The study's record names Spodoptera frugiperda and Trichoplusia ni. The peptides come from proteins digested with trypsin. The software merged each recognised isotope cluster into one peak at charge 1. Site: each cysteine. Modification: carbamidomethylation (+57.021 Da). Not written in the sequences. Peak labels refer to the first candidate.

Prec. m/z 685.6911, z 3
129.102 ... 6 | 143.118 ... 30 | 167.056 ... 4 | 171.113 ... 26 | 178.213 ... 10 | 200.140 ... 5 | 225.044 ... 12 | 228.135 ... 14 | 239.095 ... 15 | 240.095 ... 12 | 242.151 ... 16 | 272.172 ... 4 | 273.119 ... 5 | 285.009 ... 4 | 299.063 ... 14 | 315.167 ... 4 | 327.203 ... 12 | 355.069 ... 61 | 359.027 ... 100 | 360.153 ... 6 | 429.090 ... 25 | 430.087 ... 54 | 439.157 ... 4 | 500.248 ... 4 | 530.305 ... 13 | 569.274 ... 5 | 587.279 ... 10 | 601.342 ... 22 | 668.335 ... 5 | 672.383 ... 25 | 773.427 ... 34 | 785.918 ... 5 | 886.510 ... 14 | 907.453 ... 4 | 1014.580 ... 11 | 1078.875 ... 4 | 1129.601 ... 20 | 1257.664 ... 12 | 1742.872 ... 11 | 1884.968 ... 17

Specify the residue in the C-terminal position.
Arginine, symbol R.

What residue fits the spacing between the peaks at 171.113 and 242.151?
The distance between the peaks is 71.038, which fits the residue mass of alanine (A), 71.037.

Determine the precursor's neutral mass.
2054.051 Da, found by subtracting 1.00728 from the m/z and multiplying the difference by 3.

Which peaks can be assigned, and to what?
{"a2": 143.118, "b2": 171.113, "b3": 242.151, "internal TAAA": 315.167, "internal KQDQ": 500.248, "y5": 530.305, "y6": 601.342, "y7": 672.383, "y8": 773.427, "y15(2+)": 785.918, "y9": 886.510, "y18(2+)": 907.453, "y10": 1014.580, "y11": 1129.601, "y12": 1257.664, "y17": 1742.872, "y19": 1884.968}

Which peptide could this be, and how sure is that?
AVAAGN[Deamidated]ANKQDQLTAAANLGR, very likely, 90% / AVAAGNAN[Deamidated]KQDQLTAAANLGR, long shot, 5%
Localization is not certain.

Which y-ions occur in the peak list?
y5, y6, y7, y8, y9, y10, y11, y12, y15, y17, y18 and y19.

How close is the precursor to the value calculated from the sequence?
The calculated value is m/z 685.6908, and the resulting error is +0.5 ppm.

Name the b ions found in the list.
b2 and b3.

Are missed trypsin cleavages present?
The chain stayed uncut after K9, which makes 1.